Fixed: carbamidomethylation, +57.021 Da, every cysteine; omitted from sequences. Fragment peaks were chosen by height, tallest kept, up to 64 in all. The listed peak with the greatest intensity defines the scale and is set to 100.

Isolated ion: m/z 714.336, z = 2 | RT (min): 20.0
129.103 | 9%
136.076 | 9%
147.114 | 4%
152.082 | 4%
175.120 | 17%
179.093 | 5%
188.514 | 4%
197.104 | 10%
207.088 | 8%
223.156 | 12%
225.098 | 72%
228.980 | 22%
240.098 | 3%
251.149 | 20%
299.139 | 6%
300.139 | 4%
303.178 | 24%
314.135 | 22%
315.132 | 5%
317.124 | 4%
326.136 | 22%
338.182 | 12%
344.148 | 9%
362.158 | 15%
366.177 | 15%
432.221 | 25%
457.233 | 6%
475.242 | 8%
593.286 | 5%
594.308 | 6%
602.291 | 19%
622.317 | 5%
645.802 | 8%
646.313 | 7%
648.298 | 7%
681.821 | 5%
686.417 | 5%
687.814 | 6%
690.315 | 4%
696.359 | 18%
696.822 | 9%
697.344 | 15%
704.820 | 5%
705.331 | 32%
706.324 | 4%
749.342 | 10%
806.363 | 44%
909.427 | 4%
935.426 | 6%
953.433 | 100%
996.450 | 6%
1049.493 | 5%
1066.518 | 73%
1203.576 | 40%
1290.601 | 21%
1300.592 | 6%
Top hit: HSHLFGTTDEQR
Est. probability: 99%
Mods: none | Molecular formula: C60H90N20O21 | Intensity explained: 72% | Bond coverage: 10 of 11 | Stretches of unproven order: T8-D9
Peaks accounted for:
129.103 | 9% "?"
136.076 | 9% "?"
147.114 | 4% "?"
152.082 | 4% "?"
175.120 | 17% "y1"
179.093 | 5% "?"
188.514 | 4% "?"
197.104 | 10% "a2"
207.088 | 8% "b2-H2O"
223.156 | 12% "internal HL-CO"
225.098 | 72% "b2"
228.980 | 22% "?"
240.098 | 3% "?"
251.149 | 20% "internal HL"
299.139 | 6% "?"
300.139 | 4% "?"
303.178 | 24% "y2"
314.135 | 22% "?"
315.132 | 5% "?"
317.124 | 4% "?"
326.136 | 22% "?"
338.182 | 12% "internal SHL"
344.148 | 9% "b3-H2O"
362.158 | 15% "b3"
366.177 | 15% "?"
432.221 | 25% "y3"
457.233 | 6% "b4-H2O"
475.242 | 8% "b4"
593.286 | 5% "y10-H2O²⁺"
594.308 | 6% "?"
602.291 | 19% "y10²⁺"
622.317 | 5% "?"
645.802 | 8% "y11²⁺"
646.313 | 7% "?"
648.298 | 7% "y5"
681.821 | 5% "?"
686.417 | 5% "?"
687.814 | 6% "?"
690.315 | 4% "?"
696.359 | 18% "?"
696.822 | 9% "?"
697.344 | 15% "?"
704.820 | 5% "?"
705.331 | 32% "parent-H2O²⁺"
706.324 | 4% "?"
749.342 | 10% "y6"
806.363 | 44% "y7"
909.427 | 4% "?"
935.426 | 6% "y8-H2O"
953.433 | 100% "y8"
996.450 | 6% "b9"
1049.493 | 5% "y9-NH3"
1066.518 | 73% "y9"
1203.576 | 40% "y10"
1290.601 | 21% "y11"
1300.592 | 6% "?"

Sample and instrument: Conditions of this sample: organism: Metallosphaera javensis and Candidatus Micrarchaeota ARM-1; material: whole cells; treatment: co-culture with symbiont ARM-1. Proteolytic enzyme: trypsin. Instrument used: Orbitrap Exploris 480. Fragmentation used: HCD.